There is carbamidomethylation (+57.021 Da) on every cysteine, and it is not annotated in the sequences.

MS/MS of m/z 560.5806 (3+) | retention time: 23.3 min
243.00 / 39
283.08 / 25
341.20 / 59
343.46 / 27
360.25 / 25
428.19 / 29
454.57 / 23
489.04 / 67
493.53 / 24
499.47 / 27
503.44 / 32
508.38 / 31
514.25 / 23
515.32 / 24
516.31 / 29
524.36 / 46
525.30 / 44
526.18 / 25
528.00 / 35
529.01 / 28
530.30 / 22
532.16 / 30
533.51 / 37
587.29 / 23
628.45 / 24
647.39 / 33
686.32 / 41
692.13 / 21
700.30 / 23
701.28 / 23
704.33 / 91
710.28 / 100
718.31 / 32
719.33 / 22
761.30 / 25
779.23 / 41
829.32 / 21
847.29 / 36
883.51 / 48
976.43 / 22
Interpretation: LETSDGDEEGSAEVNK, probability 90%
Molecular formula: C66H106N18O33
Mass error: +1.8 ppm
Intensity explained: 43%
Bonds covered: 6 of 15
Protein match: Transient receptor potential cation channel subfamily V member 2 (Trpv2, Q9WTR1)
Position in protein: 12-27
Species: Mus musculus
Precursor neutral mass: 1678.720 Da
Residues whose order the peaks leave open: L1-D7, S11-E13, N15-K16
Annotated peaks: 243.00 b2 or y2-H2O; 360.25 y3; 489.04 y4 or b9++; 508.38 b10-H2O++; 530.30 y10-H2O++; 587.29 b12-H2O++; 647.39 y6; 700.30 b7-H2O; 701.28 b14-H2O++ or b7-NH3; 704.33 y7; 710.28 b14++; 718.31 b7; 829.32 b8-H2O; 847.29 b8; 976.43 b9

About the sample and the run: The study's record names Mus musculus and Rattus norvegicus. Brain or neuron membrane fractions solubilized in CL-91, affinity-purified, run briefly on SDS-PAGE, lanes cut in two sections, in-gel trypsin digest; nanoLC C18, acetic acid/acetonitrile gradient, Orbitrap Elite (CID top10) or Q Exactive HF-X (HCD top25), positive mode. Experimental condition: material: brain membrane fraction; treatment: affinity purification with anti-NRX1-3; method: Orbitrap Elite, CID top10. Protein digestion was performed with trypsin. Spectra were acquired by CID fragmentation. Fragment tolerance: 0.5 m/z.